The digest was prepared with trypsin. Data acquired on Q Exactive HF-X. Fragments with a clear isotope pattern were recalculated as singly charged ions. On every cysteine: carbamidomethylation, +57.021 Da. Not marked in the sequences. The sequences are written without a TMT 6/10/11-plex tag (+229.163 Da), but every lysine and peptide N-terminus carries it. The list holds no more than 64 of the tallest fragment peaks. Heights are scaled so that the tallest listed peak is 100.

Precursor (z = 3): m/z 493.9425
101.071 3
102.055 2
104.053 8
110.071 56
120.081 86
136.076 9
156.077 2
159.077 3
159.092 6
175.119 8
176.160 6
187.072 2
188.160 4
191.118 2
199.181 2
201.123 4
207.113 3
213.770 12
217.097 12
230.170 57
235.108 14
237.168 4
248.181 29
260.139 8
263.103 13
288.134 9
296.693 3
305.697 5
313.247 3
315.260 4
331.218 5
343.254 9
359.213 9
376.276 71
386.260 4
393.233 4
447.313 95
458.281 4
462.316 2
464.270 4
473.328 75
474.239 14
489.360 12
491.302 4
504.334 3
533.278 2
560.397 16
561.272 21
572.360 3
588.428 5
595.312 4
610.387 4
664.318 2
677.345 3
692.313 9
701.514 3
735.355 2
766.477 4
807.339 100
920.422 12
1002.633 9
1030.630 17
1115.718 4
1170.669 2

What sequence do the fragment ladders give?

Precursor: m/z 493.9425; charge: 3+; neutral mass: 1478.806 Da.

The y ions, taken from the C-terminus, build up from water plus a proton (19.018):
y1 376.276: +357.258 = K(+229.16)
y2 447.313: +71.037 = A
y3 560.397: +113.084 = L/I
What is left from the last y ion to MH+: 919.42 = a stretch that the mass alone does not identify

Here is the b series, read from the N-terminus and starting from a proton (1.007):
b1 359.213: +358.206 = E with the terminal +229.16
b2 474.239: +115.026 = D
b3 561.272: +87.033 = S
b4 692.313: +131.041 = M
b5 807.339: +115.026 = D
b6 920.422: +113.083 = L/I
How far from the last b ion to MH+ minus water? 541.38 = a stretch that the mass alone does not identify

Match: EDSMDLIAK, calculated mass 1478.806 Da. Note that the steps do not separate L from I.

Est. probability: 99%
Peaks accounted for: y1 (376.276), y2 (447.313), y3 (560.397), b1 (359.213), b2 (474.239), b3 (561.272), b4 (692.313), b5 (807.339), b6 (920.422), a1 (331.218), a3 (533.278), a4 (664.318), E immonium (102.055), M immonium (104.053), tag ion (230.170)